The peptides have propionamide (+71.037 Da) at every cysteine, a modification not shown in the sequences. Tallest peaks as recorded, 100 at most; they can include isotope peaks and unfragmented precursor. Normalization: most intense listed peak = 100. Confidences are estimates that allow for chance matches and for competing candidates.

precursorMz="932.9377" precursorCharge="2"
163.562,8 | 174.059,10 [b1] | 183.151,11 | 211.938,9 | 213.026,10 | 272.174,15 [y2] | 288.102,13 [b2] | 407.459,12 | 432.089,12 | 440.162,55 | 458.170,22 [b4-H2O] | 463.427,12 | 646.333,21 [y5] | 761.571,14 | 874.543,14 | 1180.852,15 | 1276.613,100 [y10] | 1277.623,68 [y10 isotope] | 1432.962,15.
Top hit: [Acetyl]-MNTSIPYQQNPYNPR [0.90]
Mods: acetylation on the N-terminus
Precursor mass error: +1.9 ppm
Matched intensity: 57%
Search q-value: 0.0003
From protein: Actin-binding LIM protein 3 (ABLIM3, O94929)
Taxon: Homo sapiens

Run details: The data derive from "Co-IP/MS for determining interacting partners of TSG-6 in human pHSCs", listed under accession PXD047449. The biological material was derived from Homo sapiens. Sample details: material: primary hepatic stellate cells; treatment: vehicle (PBS); time: 2 h; extract: anti-His tag co-immunoprecipitation. Enzyme used for proteolysis: trypsin. The spectra come from Orbitrap Fusion, and fragmentation was by HCD.